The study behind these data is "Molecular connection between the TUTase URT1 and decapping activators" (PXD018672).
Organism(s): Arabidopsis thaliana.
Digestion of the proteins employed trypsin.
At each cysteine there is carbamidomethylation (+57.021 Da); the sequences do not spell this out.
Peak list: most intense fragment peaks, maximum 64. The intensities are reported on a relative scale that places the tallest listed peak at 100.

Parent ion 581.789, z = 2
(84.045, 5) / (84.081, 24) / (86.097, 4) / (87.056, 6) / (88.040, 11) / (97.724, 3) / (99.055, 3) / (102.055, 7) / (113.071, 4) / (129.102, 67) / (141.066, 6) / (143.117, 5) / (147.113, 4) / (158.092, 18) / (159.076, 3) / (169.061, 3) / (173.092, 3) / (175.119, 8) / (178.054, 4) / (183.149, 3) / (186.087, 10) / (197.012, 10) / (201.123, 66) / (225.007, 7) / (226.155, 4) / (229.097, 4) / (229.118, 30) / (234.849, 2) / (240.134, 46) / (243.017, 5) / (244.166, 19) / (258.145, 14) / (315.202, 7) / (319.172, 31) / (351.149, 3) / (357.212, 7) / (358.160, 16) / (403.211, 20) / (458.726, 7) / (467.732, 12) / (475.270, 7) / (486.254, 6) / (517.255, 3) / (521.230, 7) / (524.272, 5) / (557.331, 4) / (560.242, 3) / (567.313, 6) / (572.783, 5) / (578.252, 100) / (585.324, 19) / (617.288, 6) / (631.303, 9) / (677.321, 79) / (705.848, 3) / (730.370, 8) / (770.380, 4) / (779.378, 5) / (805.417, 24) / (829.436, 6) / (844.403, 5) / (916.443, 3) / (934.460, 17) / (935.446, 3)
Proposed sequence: DIEKVGSDSGR
Confidence in the match: 99%
Mods: none | Molecular formula: C46H79N15O20 | Calculated monoisotopic mass: 1161.5626 Da | Matched intensity: 72% | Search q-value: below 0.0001 | Protein: Peptidyl-prolyl cis-trans isomerase CYP19-1 (CYP19-1, Q38900) | Species: Arabidopsis thaliana | Precursor neutral mass: 1161.563 Da
Matched peaks:
(84.045, 5) imm E-18 / (84.081, 24) imm K-17 / (86.097, 4) imm L/I / (87.056, 6) ? / (88.040, 11) a1 / (97.724, 3) ? / (99.055, 3) ? / (102.055, 7) imm E / (113.071, 4) ? / (129.102, 67) ? / (141.066, 6) ? / (143.117, 5) ? / (147.113, 4) ? / (158.092, 18) y1-17 / (159.076, 3) ? / (169.061, 3) ? / (173.092, 3) ? / (175.119, 8) y1 / (178.054, 4) ? / (183.149, 3) ? / (186.087, 10) ? / (197.012, 10) ? / (201.123, 66) a2 / (225.007, 7) ? / (226.155, 4) ? / (229.097, 4) ? / (229.118, 30) b2 / (234.849, 2) ? / (240.134, 46) EK-18 internal / (243.017, 5) ? / (244.166, 19) ? / (258.145, 14) EK internal / (315.202, 7) ? / (319.172, 31) y3 / (351.149, 3) ? / (357.212, 7) EKV internal / (358.160, 16) b3 / (403.211, 20) y8^2 / (458.726, 7) y9-18^2 / (467.732, 12) y9^2 / (475.270, 7) ? / (486.254, 6) b4 / (517.255, 3) ? / (521.230, 7) y5 / (524.272, 5) y10^2 / (557.331, 4) a5 / (560.242, 3) y6-18 / (567.313, 6) b5-18 / (572.783, 5) parent-18^2 / (578.252, 100) y6 / (585.324, 19) b5 / (617.288, 6) ? / (631.303, 9) ? / (677.321, 79) y7 / (705.848, 3) ? / (730.370, 8) ? / (770.380, 4) ? / (779.378, 5) ? / (805.417, 24) y8 / (829.436, 6) ? / (844.403, 5) b8 / (916.443, 3) y9-18 / (934.460, 17) y9 / (935.446, 3) ?